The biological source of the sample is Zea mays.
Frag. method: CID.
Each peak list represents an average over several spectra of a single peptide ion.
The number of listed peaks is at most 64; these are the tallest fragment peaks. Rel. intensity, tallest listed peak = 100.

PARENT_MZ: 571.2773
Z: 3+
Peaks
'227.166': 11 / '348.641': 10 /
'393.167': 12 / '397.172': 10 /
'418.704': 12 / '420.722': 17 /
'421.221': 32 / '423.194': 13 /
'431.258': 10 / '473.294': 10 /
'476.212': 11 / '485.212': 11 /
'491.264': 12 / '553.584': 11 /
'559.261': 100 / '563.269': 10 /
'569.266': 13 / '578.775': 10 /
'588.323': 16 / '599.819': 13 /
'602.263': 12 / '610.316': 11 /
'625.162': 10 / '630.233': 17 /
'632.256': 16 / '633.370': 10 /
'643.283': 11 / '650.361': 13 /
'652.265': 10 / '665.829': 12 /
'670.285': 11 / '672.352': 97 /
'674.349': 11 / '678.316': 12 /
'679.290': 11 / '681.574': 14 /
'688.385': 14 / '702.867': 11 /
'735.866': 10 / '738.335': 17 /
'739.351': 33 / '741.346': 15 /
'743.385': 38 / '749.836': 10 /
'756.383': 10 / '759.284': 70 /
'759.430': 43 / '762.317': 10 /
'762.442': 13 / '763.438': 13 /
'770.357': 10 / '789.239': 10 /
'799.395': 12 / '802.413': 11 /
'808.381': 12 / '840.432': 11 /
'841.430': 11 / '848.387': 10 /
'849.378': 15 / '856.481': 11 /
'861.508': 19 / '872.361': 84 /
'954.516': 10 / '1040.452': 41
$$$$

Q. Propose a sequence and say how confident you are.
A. SFEEHELPALGEEPK - firm

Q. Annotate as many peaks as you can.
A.
420.72  y8++
476.21  b8-H2O++
485.21  b8++
559.26  y5
610.32  y11++
630.23  b5
665.83  y12-H2O++
672.35  y6
739.35  y13++
743.39  y7
759.28  b6
840.43  y8
841.43  y8 isotope
872.36  b7
1040.45  b9

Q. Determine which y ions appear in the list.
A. y5, y6, y7, y8, y11 and y13.